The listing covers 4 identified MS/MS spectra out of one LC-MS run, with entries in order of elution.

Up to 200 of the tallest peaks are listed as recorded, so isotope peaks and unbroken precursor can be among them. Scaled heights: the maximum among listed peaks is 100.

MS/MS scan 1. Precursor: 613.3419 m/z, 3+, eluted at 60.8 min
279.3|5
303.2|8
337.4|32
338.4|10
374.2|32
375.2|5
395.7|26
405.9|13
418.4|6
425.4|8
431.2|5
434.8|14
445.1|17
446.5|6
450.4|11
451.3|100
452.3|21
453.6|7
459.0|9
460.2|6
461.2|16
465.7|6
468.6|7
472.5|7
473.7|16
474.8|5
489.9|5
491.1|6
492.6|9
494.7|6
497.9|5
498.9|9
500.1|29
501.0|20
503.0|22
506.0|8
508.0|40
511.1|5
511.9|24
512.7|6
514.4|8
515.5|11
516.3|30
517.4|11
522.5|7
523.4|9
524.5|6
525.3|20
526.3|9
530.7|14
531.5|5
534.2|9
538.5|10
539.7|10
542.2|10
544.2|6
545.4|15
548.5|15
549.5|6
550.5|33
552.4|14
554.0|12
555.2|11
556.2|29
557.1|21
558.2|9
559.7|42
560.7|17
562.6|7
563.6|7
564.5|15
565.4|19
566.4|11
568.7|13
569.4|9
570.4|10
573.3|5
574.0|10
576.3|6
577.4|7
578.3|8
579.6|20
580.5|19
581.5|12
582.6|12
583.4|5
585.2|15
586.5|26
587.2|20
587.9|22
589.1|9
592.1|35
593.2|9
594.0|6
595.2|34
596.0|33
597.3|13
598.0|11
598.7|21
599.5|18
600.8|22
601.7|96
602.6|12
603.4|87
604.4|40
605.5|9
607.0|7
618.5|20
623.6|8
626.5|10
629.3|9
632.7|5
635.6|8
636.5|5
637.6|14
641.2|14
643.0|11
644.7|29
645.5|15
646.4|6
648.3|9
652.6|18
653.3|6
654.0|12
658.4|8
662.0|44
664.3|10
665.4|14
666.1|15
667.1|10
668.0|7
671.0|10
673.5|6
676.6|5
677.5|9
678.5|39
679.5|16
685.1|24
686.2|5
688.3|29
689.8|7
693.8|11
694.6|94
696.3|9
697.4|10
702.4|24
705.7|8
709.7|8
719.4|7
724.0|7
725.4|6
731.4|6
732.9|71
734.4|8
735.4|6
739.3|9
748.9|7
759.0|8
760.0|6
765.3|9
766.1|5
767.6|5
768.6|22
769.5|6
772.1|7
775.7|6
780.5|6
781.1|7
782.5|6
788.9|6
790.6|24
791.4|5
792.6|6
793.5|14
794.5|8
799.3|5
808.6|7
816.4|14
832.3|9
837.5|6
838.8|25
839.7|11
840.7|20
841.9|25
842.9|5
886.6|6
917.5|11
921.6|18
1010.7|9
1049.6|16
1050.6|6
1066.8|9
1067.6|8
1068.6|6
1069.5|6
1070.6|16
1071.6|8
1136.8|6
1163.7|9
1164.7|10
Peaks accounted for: 303.2 (y2); 374.2 (y3); 516.3 (y5); 603.4 (y6); 702.4 (y7); 816.4 (y8); 917.5 (y9); 523.4 (y10^2); 637.6 (y12^2); 565.4 (b2); 678.5 (b3); 793.5 (b4); 921.6 (b5); 1136.8 (b7); 618.5 (b8^2); 662.0 (b9^2); 697.4 (b10^2); 732.9 (b11^2); 768.6 (b12^2); 375.2 (y3 M+1); 517.4 (y5 M+1); 604.4 (y6 M+1); 679.5 (b3 M+1); 794.5 (b4 M+1)
Proposed peptide: (tmtpro)-FILDQTNVSAAAQR
Assignment confidence: very strong, 99%
Calculated monoisotopic mass: 1837.0019 Da
Explained intensity: 20%

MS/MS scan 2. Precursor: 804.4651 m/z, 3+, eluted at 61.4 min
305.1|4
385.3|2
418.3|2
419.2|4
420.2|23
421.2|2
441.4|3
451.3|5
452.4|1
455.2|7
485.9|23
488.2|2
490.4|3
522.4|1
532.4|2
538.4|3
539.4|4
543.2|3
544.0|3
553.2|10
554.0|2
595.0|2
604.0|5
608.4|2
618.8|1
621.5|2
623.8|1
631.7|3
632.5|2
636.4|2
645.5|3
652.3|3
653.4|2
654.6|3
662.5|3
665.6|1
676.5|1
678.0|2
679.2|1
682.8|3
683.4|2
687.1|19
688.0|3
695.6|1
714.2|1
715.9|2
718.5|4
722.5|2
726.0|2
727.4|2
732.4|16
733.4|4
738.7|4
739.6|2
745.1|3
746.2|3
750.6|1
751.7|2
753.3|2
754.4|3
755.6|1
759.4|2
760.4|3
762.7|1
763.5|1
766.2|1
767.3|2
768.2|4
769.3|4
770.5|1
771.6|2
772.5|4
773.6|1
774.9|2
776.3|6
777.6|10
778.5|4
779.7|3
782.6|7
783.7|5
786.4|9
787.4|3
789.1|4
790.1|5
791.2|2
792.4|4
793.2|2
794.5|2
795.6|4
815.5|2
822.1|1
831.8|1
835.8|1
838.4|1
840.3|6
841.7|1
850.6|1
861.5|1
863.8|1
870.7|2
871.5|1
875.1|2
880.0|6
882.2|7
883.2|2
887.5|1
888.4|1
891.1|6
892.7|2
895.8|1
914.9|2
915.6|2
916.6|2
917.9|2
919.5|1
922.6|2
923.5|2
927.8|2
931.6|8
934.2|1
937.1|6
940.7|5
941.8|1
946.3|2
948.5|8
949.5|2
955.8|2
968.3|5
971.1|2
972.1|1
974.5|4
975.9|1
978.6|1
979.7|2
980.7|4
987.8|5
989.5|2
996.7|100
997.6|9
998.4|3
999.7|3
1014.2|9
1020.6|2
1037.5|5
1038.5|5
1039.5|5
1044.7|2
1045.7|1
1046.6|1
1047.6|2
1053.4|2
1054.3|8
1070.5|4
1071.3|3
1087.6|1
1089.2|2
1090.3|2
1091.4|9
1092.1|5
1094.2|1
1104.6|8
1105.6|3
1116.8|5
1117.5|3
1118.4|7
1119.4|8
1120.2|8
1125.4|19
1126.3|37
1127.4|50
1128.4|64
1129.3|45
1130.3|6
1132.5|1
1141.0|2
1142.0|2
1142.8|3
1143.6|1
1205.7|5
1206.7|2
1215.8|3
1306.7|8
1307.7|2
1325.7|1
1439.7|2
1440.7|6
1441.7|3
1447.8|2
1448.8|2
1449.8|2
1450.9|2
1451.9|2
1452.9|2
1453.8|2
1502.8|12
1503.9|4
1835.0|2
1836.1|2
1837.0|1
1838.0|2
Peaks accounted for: 385.3 (y3); 532.4 (y4); 732.4 (y6); 948.5 (y8); 1047.6 (y9); 1104.6 (y10); 1205.7 (y11); 1306.7 (y12); 1502.8 (y14); 996.7 (y16^2); 420.2 (b1); 891.1 (b12^2); 1014.2 (b14^2); 1119.4 (b16^2); 553.2 (y10^2 or b5^2); 931.6 (b13-H2O^2 or y8-NH3); 421.2 (b1 M+1); 733.4 (y6 M+1); 949.5 (y8 M+1); 1503.9 (y14 M+1)
Proposed peptide: (tmtpro)-N(deam)GK(tmtpro)PVTTGVSETVFLPR
Assignment confidence: very strong, 98%
Calculated monoisotopic mass: 2410.3717 Da
Explained intensity: 24%

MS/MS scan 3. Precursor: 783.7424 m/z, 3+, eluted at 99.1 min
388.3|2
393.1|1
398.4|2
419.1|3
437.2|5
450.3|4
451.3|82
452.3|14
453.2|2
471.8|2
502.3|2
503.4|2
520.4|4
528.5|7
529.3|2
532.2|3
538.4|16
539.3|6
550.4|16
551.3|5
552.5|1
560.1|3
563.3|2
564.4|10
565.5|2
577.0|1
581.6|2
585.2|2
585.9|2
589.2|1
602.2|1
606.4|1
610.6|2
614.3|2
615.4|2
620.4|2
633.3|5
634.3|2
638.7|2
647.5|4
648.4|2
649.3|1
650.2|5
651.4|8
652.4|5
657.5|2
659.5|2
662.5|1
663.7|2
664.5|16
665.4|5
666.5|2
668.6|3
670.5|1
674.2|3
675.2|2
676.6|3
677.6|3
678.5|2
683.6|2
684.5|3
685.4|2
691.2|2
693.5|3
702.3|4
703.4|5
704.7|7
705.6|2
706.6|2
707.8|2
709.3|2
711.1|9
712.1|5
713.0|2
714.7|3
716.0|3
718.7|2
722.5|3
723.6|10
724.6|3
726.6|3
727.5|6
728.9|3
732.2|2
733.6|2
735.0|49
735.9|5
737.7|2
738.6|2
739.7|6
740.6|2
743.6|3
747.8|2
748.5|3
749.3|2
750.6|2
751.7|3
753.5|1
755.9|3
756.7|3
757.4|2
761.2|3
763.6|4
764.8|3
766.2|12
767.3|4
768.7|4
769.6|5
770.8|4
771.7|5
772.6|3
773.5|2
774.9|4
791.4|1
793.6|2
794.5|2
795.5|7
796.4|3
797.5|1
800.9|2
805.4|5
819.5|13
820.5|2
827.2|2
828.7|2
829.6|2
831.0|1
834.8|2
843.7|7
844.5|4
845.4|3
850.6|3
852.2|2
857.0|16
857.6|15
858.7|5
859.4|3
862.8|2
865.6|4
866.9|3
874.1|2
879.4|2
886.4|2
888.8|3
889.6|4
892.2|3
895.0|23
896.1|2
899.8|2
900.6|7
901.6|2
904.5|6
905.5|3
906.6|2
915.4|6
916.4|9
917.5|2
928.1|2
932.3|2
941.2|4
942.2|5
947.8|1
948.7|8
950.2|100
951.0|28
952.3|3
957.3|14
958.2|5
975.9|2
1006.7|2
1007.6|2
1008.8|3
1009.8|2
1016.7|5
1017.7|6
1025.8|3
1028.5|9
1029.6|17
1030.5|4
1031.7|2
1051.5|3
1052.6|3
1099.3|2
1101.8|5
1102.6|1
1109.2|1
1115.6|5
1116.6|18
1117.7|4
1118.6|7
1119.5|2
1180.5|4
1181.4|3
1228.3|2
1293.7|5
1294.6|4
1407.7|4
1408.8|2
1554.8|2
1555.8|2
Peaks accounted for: 451.3 (y1); 550.4 (y2); 664.5 (y3); 795.5 (y4); 723.6 (y9^2); 957.3 (y14^2); 437.2 (b4); 633.3 (b6); 805.4 (b8); 904.5 (b9); 1051.5 (b10); 1180.5 (b11); 1293.7 (b12); 1407.7 (b13); 950.2 (b17^2); 452.3 (y1 M+1); 551.3 (y2 M+1); 634.3 (b6 M+1); 665.4 (y3 M+1); 796.4 (y4 M+1); 905.5 (b9 M+1); 1181.4 (b11 M+1); 1294.6 (b12 M+1); 1408.8 (b13 M+1)
Proposed peptide: TSFTPVGDVFELNFMNVK(tmtpro)
Assignment confidence: very strong, 99%
Calculated monoisotopic mass: 2348.2047 Da
Explained intensity: 31%

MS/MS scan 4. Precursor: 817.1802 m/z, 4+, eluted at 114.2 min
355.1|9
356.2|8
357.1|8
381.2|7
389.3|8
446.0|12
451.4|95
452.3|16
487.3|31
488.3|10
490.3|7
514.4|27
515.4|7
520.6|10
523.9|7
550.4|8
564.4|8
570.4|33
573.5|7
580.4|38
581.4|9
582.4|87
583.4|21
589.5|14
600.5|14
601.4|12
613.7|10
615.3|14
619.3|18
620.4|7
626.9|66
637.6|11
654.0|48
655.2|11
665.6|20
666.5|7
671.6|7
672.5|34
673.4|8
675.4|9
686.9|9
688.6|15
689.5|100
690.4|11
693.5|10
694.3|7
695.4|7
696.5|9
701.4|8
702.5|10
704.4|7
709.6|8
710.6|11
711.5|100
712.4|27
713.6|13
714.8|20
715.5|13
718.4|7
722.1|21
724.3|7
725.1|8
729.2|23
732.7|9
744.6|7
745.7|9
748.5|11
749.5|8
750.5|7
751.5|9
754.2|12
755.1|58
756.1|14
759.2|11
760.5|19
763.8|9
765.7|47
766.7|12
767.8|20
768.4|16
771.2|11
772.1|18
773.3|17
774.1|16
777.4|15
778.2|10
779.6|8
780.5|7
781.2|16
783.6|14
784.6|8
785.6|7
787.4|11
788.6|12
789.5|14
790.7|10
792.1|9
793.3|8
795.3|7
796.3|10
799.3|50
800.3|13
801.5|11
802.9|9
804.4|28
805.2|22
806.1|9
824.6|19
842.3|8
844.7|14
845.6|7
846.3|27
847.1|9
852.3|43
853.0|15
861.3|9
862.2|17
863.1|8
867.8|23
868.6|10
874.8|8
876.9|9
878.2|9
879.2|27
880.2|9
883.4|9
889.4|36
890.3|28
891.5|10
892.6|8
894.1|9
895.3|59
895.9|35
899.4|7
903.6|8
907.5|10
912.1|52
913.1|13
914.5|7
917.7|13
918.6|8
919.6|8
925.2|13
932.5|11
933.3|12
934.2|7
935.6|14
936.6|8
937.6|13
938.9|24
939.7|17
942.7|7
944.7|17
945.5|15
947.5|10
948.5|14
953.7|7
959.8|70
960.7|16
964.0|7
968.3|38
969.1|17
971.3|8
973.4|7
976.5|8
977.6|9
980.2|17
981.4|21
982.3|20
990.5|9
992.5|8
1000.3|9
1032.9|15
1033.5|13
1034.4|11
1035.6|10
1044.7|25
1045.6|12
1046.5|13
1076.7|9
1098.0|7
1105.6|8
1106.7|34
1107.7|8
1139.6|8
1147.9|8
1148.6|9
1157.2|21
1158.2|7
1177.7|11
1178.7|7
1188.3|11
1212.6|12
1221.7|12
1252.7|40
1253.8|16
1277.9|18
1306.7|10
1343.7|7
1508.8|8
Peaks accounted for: 451.4 (y1); 582.4 (y2); 711.5 (y3); 824.6 (y4); 765.7 (y10^2); 879.2 (y12^2); 944.7 (y13^2); 980.2 (y14^2); 1044.7 (y15^2); 1188.3 (y18^2); 777.4 (b4); 977.6 (b6); 1177.7 (b8); 1306.7 (b9); 1508.8 (b11); 755.1 (b11^2); 912.1 (b14^2); 968.3 (b15^2); 1106.7 (b17^2); 1157.2 (b18^2); 1277.9 (b20^2); 564.4 (y2-H2O); 959.8 (b15-H2O^2); 452.3 (y1 M+1); 583.4 (y2 M+1); 712.4 (y3 M+1); 778.2 (b4 M+1); 1178.7 (b8 M+1)
Proposed peptide: (tmtpro)-TENQISSLEAMVQSIEFTQIEMK(tmtpro) at M+1
Assignment confidence: strong, 95%
Calculated monoisotopic mass: 3263.6915 Da
Explained intensity: 27%

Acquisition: Sample from Homo sapiens. Experimental condition: material: retina (macular punch inferior to fovea); mixed in multiplex: post-mortem interval 12 h and 18 h, 7 donors; fraction: high pH fraction 29% acetonitrile. The protease here was trypsin. The peptide ions were fragmented by CID; the mass spectrometer was Orbitrap Eclipse. Fragment m/z values are accurate only to about 0.5.